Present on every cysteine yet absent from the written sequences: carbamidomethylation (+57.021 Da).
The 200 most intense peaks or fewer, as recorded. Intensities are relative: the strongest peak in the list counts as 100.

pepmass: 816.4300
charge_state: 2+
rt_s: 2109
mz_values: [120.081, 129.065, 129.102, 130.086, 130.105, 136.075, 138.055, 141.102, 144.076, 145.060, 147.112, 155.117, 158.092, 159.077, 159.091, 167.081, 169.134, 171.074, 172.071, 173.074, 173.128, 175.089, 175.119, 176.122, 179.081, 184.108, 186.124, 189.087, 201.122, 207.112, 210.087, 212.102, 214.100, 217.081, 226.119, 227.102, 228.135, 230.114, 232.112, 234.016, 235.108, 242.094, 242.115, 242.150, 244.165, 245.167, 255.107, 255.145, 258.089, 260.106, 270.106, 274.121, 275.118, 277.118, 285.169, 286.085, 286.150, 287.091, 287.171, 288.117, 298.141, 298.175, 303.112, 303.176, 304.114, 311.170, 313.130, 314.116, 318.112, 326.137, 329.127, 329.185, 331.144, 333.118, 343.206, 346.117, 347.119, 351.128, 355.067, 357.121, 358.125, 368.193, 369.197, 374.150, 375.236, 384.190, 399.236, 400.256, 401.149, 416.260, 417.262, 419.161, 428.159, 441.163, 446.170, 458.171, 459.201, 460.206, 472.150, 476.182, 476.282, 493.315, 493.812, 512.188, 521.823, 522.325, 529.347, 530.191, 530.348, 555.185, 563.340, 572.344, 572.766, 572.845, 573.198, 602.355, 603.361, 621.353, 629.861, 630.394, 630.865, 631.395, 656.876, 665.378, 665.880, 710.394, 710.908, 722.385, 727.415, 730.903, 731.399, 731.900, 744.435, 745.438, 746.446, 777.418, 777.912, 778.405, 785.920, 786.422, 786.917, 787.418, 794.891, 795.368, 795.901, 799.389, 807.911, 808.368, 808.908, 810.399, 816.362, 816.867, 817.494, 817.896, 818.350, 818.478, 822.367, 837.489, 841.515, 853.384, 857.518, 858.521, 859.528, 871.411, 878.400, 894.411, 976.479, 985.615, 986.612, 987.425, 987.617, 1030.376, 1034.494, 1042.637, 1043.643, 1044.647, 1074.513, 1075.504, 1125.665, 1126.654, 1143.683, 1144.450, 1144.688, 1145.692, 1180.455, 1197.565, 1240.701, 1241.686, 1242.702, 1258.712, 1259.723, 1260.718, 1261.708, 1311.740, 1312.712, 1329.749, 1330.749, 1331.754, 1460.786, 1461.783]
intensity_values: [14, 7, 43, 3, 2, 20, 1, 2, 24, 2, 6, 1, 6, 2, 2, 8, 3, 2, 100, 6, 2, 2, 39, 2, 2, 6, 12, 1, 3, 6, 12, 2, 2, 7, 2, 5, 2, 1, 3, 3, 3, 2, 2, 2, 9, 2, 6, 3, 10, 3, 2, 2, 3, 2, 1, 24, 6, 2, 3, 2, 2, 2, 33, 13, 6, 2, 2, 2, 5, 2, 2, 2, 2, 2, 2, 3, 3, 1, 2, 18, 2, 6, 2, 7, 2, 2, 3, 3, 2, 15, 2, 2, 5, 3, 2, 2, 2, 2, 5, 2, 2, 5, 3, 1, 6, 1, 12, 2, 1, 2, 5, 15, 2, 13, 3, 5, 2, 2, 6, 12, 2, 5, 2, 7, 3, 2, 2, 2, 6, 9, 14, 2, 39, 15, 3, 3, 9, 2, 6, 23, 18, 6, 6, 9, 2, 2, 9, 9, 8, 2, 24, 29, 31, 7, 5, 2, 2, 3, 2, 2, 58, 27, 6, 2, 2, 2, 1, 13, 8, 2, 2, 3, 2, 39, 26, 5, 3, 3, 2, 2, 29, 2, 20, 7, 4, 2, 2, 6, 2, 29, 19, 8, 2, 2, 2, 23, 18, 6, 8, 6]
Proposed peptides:
1) (carb)-QMADTGKLNTLLQR	near certain, 99%
Molecular formula: C67H118N22O23S
Error: -0.4 ppm
Explained intensity: 63%
Bond coverage: 13 of 13
From protein: Heterogeneous nuclear ribonucleoprotein U (HNRNPU, Q00839)
Residues: 545-558
Annotated peaks: 175.119 y1; 303.176 y2; 416.260 y3; 529.347 y4; 630.394 y5; 744.435 y6; 857.518 y7; 985.615 y8; 493.315 y8 2+; 1042.637 y9; 521.823 y9 2+; 1143.683 y10; 572.344 y10 2+; 1258.712 y11; 629.861 y11 2+; 1329.749 y12; 665.378 y12 2+; 1460.786 y13; 730.903 y13 2+; 172.071 b1; 303.112 b2; 374.150 b3; 158.092 y1-NH3; 285.169 y2-H2O; 286.150 y2-NH3; 399.236 y3-NH3; 727.415 y6-NH3; 1125.665 y10-H2O; 1126.654 y10-NH3; 563.340 y10-H2O 2+; 1240.701 y11-H2O; 1241.686 y11-NH3; 1311.740 y12-H2O; 1312.712 y12-NH3; 722.385 y13-NH3 2+; 286.085 b2-NH3; 357.121 b3-NH3; 472.150 b4-NH3; 573.198 b5-NH3; 144.076 a1; 275.118 a2; 807.911 prec-NH3 2+; 159.077 internal-TG; 186.124 internal-GK; 189.087 internal-DT-CO; 217.081 internal-DT; 228.135 internal-LN; 242.150 internal-LQ; 270.106 internal-ADT-H2O; 287.171 internal-TGK; 288.117 internal-ADT; 318.112 internal-MAD; 400.256 internal-TGKL; 419.161 internal-MADT; 173.074 b1 13C; 176.122 y1 13C; 287.091 b2-NH3 13C; 304.114 b2 13C; 358.125 b3-NH3 13C; 417.262 y3 13C; 493.812 y8 2+ 13C; 522.325 y9 2+ 13C; 530.348 y4 13C; 572.845 y10 2+ 13C; 631.395 y5 13C; 665.880 y12 2+ 13C; 731.399 y13 2+ 13C; 731.900 y13 2+ 13C2; 745.438 y6 13C; 746.446 y6 13C2; 858.521 y7 13C; 859.528 y7 13C2; 986.612 y8 13C; 987.617 y8 13C2; 1043.643 y9 13C; 1044.647 y9 13C2; 1144.688 y10 13C; 1145.692 y10 13C2; 1259.723 y11 13C; 1260.718 y11 13C2; 1330.749 y12 13C; 1331.754 y12 13C2; 1461.783 y13 13C

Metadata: Material from Homo sapiens was analysed. Recorded for this sample: material: lung tissue; clinical group: adjacent non-tumor lung; method: label-free LC-MS/MS, Q Exactive, basic reversed-phase fractionation; fraction: bRPLC fraction 12. The protease here was trypsin. Which fragmentation method? HCD.